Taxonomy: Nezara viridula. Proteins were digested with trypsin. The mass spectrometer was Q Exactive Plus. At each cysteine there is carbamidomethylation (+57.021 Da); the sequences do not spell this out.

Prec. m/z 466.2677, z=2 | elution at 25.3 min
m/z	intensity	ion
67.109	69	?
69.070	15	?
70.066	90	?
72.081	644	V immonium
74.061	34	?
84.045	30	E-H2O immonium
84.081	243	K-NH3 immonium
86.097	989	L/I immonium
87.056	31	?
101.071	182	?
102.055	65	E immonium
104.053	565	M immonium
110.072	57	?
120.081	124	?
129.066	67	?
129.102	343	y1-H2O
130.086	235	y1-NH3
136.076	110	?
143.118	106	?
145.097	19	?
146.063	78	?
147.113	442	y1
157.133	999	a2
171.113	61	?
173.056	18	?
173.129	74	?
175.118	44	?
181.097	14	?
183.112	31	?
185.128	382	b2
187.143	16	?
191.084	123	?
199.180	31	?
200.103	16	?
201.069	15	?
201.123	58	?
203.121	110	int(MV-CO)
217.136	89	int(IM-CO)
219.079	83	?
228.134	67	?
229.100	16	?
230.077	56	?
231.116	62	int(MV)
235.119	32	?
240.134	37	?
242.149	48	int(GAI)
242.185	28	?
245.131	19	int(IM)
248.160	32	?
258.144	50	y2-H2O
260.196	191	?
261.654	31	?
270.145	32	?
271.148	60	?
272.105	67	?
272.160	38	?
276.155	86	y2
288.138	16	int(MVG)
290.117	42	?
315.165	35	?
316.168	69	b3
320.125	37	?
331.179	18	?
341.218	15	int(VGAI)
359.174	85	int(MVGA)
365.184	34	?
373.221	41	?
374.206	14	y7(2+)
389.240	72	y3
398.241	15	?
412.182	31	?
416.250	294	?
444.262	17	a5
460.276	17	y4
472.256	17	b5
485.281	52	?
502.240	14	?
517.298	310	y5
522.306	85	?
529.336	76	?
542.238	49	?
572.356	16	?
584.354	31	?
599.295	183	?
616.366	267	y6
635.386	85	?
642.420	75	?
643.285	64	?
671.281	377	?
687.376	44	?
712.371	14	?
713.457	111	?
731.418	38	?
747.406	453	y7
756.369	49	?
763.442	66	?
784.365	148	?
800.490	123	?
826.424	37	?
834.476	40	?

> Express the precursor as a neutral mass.
930.521 Da, the result of (m/z minus 1.00728) times 2.

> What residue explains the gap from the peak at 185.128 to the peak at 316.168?
Gap of 131.040 observed, consistent with residue mass 131.040 for methionine (M).

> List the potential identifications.
AIMVGAIEK, high, 99%
Probably co-isolated: GAVDGGLNIPHSMK (3+, m/z 465.91): 129.066 b2; 228.134 b3; 365.184 y3; 502.240 y4; 599.295 y5; 826.424 y7